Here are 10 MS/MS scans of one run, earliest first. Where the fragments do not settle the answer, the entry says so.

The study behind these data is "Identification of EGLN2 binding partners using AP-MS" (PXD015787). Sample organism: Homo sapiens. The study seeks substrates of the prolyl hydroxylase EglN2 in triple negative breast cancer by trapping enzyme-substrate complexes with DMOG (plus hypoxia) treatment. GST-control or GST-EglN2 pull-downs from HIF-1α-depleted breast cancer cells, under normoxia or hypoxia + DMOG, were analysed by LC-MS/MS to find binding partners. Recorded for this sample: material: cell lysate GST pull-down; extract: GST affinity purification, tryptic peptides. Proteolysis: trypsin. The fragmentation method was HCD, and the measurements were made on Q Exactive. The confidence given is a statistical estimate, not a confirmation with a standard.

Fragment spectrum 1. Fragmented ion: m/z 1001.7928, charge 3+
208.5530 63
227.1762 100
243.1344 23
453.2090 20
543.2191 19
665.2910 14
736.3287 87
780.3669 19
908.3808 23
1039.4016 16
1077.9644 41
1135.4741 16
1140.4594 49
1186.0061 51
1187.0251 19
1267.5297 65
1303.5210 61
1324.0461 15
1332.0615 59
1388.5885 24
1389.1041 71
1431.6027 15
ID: LLLEYTDSSYEEKKYTMGDAPDYDR at M+1
P(correct): 99%
Mods: none | Molecular formula: C132H196N30O48S | Residues the ladder does not order: S8-E12, G18-D19, P21-D22, Y23-R25
Labelled peaks: 227.18 = b2 | 736.33 = y6 | 1267.53 = y21++ | 1303.52 = y11 | 1332.06 = y22++ | 1186.01 = y20++ | 1140.46 = y10 | 1077.96 = y18++ | 1388.59 = y23++ | 908.38 = y8 | 243.13 = int. LE | 453.21 = y3 | 780.37 = y13++ | 1039.40 = y9 | 1135.47 = y19++ | 1431.60 = y12 | 665.29 = y5

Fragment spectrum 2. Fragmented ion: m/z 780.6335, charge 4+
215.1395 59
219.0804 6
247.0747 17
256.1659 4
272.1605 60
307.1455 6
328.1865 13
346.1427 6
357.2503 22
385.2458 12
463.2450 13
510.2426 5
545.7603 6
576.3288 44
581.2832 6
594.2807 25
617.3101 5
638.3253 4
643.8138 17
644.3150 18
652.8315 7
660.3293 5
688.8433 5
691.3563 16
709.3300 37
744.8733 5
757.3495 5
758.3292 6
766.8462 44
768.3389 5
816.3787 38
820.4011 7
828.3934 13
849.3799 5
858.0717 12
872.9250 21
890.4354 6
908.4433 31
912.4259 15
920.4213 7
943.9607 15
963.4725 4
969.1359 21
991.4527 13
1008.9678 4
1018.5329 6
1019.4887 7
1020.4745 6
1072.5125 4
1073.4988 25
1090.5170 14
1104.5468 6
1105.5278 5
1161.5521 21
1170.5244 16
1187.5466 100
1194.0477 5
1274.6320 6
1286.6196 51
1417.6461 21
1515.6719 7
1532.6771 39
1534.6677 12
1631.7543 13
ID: TLGLYGKDQQEAALVDMVND[Dehydrated]GVEDLRC[Carbamidomethyl]K
P(correct): 85%
Mods: dehydration on D20 and carbamidomethylation on C27 | Molecular formula: C132H215N37O46S2 | Precursor mass error: -0.5 ppm | Residues the ladder does not order: T1-L2, G6-K7, D8-E11, G21-V22, C27-K28
Labelled peaks: 1187.55 = y10 | 272.16 = b3 | 215.14 = b2 | 1286.62 = y11 | 766.85 = y13++ | 576.33 = y4 | 1532.68 = y13 | 816.38 = y14++ | 709.33 = y12++ | 908.44 = y16++ | 1073.50 = y9 | 594.28 = y10++ | 357.25 = a4 | 1417.65 = y12 | 969.14 = y26+++ | 872.93 = y15++ | 644.32 = b12-NH3++ | 247.07 = int. DM | 643.81 = y11++ | 691.36 = y5 | 1170.52 = y10-NH3 | 943.96 = y17++ | 912.43 = y24+++ | 328.19 = int. LVD | 1631.75 = y14 | 463.25 = y3 | 385.25 = b4 | 858.07 = y23+++ | 820.40 = y6 | 652.83 = b12++ | 1515.67 = y13-NH3 | 307.15 = y2 | 346.14 = int. VDM | 219.08 = int. DM-CO | 758.33 = y13-NH3++ | 617.31 = b11++ | 1194.05 = y21++ | 1072.51 = b20++ | 256.17 = int. AAL

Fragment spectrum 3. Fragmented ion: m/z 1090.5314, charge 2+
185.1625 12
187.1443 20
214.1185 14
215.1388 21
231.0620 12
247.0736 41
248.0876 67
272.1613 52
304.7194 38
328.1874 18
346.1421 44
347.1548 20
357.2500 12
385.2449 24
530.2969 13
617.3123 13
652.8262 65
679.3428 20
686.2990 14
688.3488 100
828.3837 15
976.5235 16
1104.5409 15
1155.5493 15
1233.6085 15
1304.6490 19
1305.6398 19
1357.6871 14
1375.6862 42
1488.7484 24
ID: TLGLYGKDQQEAALVDMVND
P(correct): 99%
Mods: none | Molecular formula: C93H150N24O34S | Precursor mass error: +0.7 ppm | Residues the ladder does not order: T1-L2, Y5-Q9, Q10-E11, V15-M17, N19-D20
Labelled peaks: 688.35 = b13++ | 248.09 = y2 | 652.83 = b12++ | 272.16 = b3 | 346.14 = int. VDM | 1375.69 = b13 | 247.07 = int. DM | 1488.75 = b14 | 385.24 = b4 | 215.14 = b2 | 679.34 = b13-H2O++ | 347.15 = y3 | 187.14 = a2 | 1304.65 = b12 | 328.19 = int. LVD | 976.52 = b9 | 1233.61 = b11 | 1357.69 = b13-H2O | 214.12 = int. VN | 617.31 = b11++ | 530.30 = b5-H2O | 231.06 = y2-NH3 | 357.25 = a4

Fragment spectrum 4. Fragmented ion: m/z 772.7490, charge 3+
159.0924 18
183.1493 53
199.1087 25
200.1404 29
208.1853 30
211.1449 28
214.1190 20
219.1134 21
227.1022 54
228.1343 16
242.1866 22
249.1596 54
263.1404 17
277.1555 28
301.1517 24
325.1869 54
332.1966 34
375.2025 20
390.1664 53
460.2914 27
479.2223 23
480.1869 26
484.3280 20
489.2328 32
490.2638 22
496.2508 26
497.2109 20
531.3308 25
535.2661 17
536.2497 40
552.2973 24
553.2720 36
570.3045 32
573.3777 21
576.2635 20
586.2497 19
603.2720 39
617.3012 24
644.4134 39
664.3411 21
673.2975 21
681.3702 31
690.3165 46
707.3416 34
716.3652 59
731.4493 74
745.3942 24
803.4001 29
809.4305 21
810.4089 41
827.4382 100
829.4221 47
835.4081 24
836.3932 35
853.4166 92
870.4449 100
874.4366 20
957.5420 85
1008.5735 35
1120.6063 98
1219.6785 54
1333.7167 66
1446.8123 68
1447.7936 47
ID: LKAFLASPEYVNLPINGNGK[Carbamyl]Q
P(correct): 90%
Mods: carbamylation on K20 | Molecular formula: C105H166N28O31 | Precursor mass error: -1.0 ppm | Residues the ladder does not order: L1-K2, A3-F4, P8-E9, P14-N18, G19-Q21
Labelled peaks: 870.44 = y8 | 1120.61 = b10 | 853.42 = y8-NH3 | 957.54 = b9 | 731.45 = b7 | 1446.81 = b13 | 1333.72 = b12 | 716.37 = int. PEYVNL | 1219.68 = b11 | 325.19 = int. NLP | 390.17 = int. PEY | 644.41 = b6 | 553.27 = int. PINGNG | 332.20 = int. AFL | 489.23 = int. PEYV | 460.29 = b4 | 496.25 = int. PINGN | 552.30 = b10-NH3++ | 301.15 = y2-NH3 | 242.19 = b2 | 490.26 = int. YVNL | 573.38 = b5 | 375.20 = y3

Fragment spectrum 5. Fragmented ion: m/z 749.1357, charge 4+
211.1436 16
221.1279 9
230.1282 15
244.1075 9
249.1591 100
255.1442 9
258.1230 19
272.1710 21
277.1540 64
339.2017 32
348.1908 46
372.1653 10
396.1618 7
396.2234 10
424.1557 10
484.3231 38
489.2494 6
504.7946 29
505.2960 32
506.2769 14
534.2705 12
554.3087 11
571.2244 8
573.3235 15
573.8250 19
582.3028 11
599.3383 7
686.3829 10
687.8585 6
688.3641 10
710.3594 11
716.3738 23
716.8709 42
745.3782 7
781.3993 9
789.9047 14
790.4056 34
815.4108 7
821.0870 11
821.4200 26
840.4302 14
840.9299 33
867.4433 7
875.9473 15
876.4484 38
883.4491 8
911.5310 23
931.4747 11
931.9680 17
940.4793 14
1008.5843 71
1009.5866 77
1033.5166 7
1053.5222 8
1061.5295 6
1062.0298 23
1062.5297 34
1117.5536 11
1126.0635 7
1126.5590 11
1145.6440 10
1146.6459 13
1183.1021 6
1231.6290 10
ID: unknown

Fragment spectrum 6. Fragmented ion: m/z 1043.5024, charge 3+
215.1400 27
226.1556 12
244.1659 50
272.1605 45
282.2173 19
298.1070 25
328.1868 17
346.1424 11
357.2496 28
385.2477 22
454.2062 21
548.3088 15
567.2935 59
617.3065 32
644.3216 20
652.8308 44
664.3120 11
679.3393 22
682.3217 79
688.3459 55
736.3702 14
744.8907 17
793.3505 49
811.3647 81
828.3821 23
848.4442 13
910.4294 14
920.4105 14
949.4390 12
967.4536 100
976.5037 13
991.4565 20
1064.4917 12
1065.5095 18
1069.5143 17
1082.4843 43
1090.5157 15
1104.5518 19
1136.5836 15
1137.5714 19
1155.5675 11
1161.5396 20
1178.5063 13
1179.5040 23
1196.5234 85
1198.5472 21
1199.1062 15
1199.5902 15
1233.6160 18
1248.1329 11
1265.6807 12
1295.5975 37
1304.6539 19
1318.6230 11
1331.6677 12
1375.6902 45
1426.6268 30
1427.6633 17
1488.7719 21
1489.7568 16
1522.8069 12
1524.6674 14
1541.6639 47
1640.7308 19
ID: TLGLYGKDQQEAALVDMVNDGVEDLRC[Trioxidation]K
P(correct): 85%
Mods: trioxidation on C27 | Molecular formula: C130H214N36O49S2 | Precursor mass error: +1.7 ppm | Residues the ladder does not order: T1-L2, G6-K7, Q10-E11, C27-K28
Labelled peaks: 967.45 = y8 | 1196.52 = y10 | 811.36 = y6 | 682.32 = y5 | 567.29 = y4 | 688.35 = b13++ | 244.17 = a3 | 793.35 = y6-H2O | 1541.66 = y13 | 1375.69 = b13 | 272.16 = b3 | 652.83 = b12++ | 1082.48 = y9 | 1295.60 = y11 | 617.31 = b11++ | 1426.63 = y12 | 357.25 = a4 | 215.14 = b2 | 298.11 = y2 | 1179.50 = y10-NH3 | 679.34 = b13-H2O++ | 385.25 = b4 | 1488.77 = b14 | 1198.55 = y21++ | 454.21 = y3 | 644.32 = b12-NH3++ | 1640.73 = y14 | 1304.65 = b12 | 1233.62 = b11 | 744.89 = b14++ | 328.19 = int. LVD | 548.31 = b5 | 910.43 = y7 | 736.37 = b14-NH3++ | 1178.51 = y10-H2O | 976.50 = b9 | 848.44 = b8 | 949.44 = y8-H2O | 346.14 = int. VDM | 664.31 = y5-H2O

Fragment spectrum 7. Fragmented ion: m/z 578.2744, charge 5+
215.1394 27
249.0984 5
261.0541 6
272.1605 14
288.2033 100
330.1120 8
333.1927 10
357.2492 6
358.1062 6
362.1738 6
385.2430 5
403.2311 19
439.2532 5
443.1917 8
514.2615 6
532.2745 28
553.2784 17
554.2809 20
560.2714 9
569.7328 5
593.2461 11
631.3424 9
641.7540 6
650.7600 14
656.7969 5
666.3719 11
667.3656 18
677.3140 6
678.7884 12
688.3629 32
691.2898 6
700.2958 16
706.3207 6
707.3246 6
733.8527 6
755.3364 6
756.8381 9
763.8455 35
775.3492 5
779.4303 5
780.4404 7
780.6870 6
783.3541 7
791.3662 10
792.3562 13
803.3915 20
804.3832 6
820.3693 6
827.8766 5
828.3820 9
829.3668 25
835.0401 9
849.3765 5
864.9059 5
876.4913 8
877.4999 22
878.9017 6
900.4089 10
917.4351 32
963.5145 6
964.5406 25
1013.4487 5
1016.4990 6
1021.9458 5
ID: TLGLYGKDQQEAALVDMVNDGVEDLR with a calcium ion in place of two protons (+37.947 Da) (unlocalised)
P(correct): 90%
Labelled peaks: 288.20 = y2 | 688.36 = y6 | 917.44 = y8 | 532.27 = y4 | 215.14 = b2 | 803.39 = y7 | 403.23 = y3 | 700.30 = y12++ | 272.16 = b3 | 650.76 = y11++ | 792.36 = y14++ | 900.41 = y8-NH3 | 756.84 = y13++ | 631.34 = y5 | 828.38 = y15++ isotope | 835.04 = y22+++ | 783.35 = y14-H2O++ | 514.26 = y4-H2O | 691.29 = y12-H2O++ | 780.69 = y21+++ | 357.25 = a4 | 641.75 = y11-H2O++ | 1016.50 = y9 | 827.88 = y15++ | 385.24 = b4

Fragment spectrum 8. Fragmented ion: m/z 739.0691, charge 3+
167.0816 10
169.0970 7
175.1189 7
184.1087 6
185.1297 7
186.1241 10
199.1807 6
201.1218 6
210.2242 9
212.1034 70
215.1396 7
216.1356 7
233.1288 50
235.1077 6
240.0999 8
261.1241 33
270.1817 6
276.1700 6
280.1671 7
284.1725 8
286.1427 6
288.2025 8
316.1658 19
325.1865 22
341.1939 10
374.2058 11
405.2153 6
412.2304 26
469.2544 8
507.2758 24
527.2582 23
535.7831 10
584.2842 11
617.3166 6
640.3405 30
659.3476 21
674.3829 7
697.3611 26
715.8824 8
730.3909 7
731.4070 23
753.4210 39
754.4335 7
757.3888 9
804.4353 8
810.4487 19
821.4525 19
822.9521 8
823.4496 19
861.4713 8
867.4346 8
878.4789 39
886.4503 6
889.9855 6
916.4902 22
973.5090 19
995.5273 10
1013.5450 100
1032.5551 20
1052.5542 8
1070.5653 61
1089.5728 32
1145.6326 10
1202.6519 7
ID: FK[Carbamidomethyl]LGLDFPNLPYLIDGAHK
P(correct): 20%
Alternatives: FKLGLD[Carbamidomethyl]FPNLPYLIDGAHK, probability 15%; [Carbamidomethyl]-FKLGLDFPNLPYLIDGAHK, probability 10%; FKLGLDFPNLPYLIDGAH[Carbamidomethyl]K, probability 10%
Labelled peaks (top candidate): 1013.55 = y9 | 753.42 = y7 | 878.48 = b7 | 1089.57 = b9 | 640.34 = y6 | 412.23 = y4 | 507.28 = y9++ | 731.41 = b6 | 527.26 = y5 | 916.49 = y8 | 325.19 = int. PNL | 316.17 = b2-NH3 | 374.21 = int. LPY | 995.53 = y9-H2O | 284.17 = y2 | 1202.65 = b10

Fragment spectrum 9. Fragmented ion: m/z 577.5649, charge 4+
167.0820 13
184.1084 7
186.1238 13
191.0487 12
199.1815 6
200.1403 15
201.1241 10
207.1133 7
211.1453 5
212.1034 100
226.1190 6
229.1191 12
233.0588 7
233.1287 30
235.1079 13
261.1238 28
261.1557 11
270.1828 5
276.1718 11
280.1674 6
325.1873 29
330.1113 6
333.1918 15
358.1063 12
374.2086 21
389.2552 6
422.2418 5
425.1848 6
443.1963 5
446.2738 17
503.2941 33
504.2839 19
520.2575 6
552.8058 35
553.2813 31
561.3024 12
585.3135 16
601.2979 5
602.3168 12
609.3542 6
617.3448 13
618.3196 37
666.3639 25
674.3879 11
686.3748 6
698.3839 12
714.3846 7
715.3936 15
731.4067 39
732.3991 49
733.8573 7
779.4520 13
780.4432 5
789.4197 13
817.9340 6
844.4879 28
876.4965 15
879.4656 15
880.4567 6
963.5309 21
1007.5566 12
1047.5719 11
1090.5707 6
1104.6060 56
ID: FKLDLDFPNLPYLLDGK[Carbamidomethyl]NK
P(correct): 70%
Labelled peaks: 212.10 = int. PN | 1104.61 = y9 | 732.40 = b6 | 731.41 = y6 | 618.32 = y5 | 552.81 = y9++ | 503.29 = y4 | 233.13 = int. PY-CO | 325.19 = int. PNL | 261.12 = int. PY | 844.49 = y7 | 666.36 = y11++ | 374.21 = int. LPY | 504.28 = b4 | 446.27 = y3 | 879.47 = b7 | 186.12 = b3-H2O++ | 698.38 = int. PNLPYL | 1007.56 = y8 | 229.12 = int. LD | 602.32 = b10++ | 276.17 = b2 | 261.16 = y2 | 201.12 = int. LD-CO | 184.11 = int. PN-CO | 714.38 = b6-H2O | 609.35 = y10++ | 389.26 = b3 | 1090.57 = b9 | 422.24 = int. PNLP | 211.15 = int. LP | 601.30 = y5-NH3

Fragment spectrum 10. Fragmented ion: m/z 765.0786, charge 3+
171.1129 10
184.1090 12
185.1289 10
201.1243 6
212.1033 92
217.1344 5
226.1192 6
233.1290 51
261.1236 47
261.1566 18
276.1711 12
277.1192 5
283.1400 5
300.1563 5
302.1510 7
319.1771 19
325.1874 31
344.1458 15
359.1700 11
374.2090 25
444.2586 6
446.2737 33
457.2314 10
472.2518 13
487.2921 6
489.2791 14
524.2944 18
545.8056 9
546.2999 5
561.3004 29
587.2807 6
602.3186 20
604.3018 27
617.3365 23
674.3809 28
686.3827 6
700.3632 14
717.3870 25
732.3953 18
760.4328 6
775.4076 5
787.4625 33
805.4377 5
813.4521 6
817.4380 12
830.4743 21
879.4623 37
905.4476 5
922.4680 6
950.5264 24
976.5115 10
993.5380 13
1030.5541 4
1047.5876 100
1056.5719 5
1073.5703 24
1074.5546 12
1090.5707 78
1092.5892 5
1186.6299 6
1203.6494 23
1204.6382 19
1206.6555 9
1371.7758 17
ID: FK[Carbamyl]LDLDFPNLPYLLDGKNK
P(correct): 70%
Alternatives: [Carbamyl]-FKLDLDFPNLPYLLDGKNK, probability 20%
Labelled peaks (top candidate): 1047.59 = y9 | 446.27 = y4 | 787.46 = y7 | 325.19 = int. PNL | 561.30 = y5 | 674.38 = y6 | 374.21 = int. LPY | 950.53 = y8 | 1073.57 = y18++ | 602.32 = int. PYLLD | 319.18 = b2 | 261.16 = y2 | 524.29 = y9++ | 1371.78 = y12 | 344.15 = int. DLD | 817.44 = y14++ | 359.17 = int. FPN | 457.23 = int. LDLD | 302.15 = b2-NH3 | 686.38 = y12++ | 487.29 = int. LPYL | 922.47 = b7 | 775.41 = b6 | 905.45 = b7-NH3 | 1030.55 = y9-NH3